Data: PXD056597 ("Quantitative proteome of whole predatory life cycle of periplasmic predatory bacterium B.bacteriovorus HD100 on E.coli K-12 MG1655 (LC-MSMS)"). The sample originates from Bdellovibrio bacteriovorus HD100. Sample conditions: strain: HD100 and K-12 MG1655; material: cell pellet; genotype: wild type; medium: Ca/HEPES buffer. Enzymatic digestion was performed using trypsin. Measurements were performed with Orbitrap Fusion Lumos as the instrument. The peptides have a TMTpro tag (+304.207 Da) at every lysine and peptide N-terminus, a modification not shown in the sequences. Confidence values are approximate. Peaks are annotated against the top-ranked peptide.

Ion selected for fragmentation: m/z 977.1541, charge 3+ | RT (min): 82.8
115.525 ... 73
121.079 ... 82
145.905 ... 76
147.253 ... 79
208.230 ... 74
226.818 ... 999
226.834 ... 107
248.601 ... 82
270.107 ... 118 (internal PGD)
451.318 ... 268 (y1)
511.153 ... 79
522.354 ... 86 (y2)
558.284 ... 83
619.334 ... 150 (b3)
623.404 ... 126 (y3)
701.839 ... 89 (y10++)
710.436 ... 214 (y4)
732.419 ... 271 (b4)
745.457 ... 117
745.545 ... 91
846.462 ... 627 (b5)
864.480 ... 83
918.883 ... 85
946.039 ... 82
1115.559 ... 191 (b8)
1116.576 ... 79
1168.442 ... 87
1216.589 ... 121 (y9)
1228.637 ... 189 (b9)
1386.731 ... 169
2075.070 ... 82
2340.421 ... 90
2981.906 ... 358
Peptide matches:
- ENALNPGDLPMAWGNGM[Oxidation]MSTAK - low, 55%
- ENALNPGDLPMAWGNGMM[Oxidation]STAK - low, 40%
Protein: Prepilin-type N-terminal cleavage/methylation domain-containing protein (Bd2725, Q6MJP5) | Taxon: Bdellovibrio bacteriovorus